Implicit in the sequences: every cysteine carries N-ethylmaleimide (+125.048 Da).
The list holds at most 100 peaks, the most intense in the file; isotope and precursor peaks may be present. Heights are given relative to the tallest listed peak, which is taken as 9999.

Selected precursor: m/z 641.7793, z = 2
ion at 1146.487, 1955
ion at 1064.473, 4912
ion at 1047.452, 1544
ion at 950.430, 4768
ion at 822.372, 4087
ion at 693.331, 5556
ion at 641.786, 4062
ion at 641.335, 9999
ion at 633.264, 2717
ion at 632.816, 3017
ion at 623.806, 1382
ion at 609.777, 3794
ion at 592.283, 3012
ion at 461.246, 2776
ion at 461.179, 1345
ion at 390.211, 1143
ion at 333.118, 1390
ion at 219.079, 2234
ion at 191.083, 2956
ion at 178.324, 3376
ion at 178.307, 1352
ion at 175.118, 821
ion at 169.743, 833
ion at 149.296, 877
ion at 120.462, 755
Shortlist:
1. M(ox)ANQETMATNR 0.99
Mods: oxidation on M1
Molecular formula: C48H83N17O20S2
Precursor error: -0.1 ppm
Intensity explained: 61%
Bonds covered: 8 of 10
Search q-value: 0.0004
Neutral mass: 1281.544 Da
Residues whose order the peaks leave open: M1-A2, T9-N10
Annotated peaks:
y(1)+	175.12
a(2)+	191.08
b(2)+	219.08
b(3)+	333.12
y(3)+	390.21
b(4)+	461.18
y(4)+	461.25
y(5)+	592.28
p-CH4SO++	609.78
p-NH3++	633.26
y(6)+	693.33
y(7)+	822.37
y(8)+	950.43
y(9)-NH3+	1047.45
y(9)+	1064.47

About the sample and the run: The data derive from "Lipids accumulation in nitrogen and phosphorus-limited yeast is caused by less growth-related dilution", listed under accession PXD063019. Species listed for the study: Yarrowia lipolytica and Rhodotorula toruloides. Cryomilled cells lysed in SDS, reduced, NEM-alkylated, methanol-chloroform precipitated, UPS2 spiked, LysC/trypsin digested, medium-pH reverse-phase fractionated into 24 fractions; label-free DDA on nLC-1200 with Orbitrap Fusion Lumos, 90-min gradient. Sample details: strain: IFO0880; material: cells; method: label-free data-dependent acquisition, Orbitrap Fusion Lumos. Enzyme: trypsin. The spectra were recorded with HCD fragmentation.